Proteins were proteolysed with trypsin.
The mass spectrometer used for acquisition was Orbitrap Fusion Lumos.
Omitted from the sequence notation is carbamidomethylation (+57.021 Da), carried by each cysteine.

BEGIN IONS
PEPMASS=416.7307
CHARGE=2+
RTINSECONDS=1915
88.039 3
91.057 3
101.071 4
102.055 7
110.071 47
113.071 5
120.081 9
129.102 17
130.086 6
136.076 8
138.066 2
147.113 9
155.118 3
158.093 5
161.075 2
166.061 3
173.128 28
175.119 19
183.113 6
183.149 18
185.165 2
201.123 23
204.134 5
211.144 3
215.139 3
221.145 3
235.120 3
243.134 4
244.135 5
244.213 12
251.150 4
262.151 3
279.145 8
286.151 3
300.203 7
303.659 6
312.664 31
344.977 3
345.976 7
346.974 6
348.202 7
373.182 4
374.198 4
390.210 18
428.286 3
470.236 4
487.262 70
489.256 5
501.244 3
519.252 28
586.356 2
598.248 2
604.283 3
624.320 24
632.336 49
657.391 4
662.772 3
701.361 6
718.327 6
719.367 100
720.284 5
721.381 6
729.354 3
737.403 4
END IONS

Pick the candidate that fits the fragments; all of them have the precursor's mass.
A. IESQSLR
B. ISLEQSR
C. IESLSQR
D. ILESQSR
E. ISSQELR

The answer is B. Looking at matched b and y ions, we get 3 for A, 7 for B, 4 for C, 4 for D and 4 for E.

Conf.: very strong, 99%
Marked peaks: Q immonium (101.071), E immonium (102.055), y1-NH3 (158.093), a2 (173.128), y1 (175.119), b2-H2O (183.113), b2 (201.123), int. LE-CO (215.139), int. LE (243.134), y2 (262.151), y3-NH3 (373.182), y3 (390.210), y4-H2O (501.244), y4 (519.252), y5 (632.336), y6-H2O (701.361), y6 (719.367)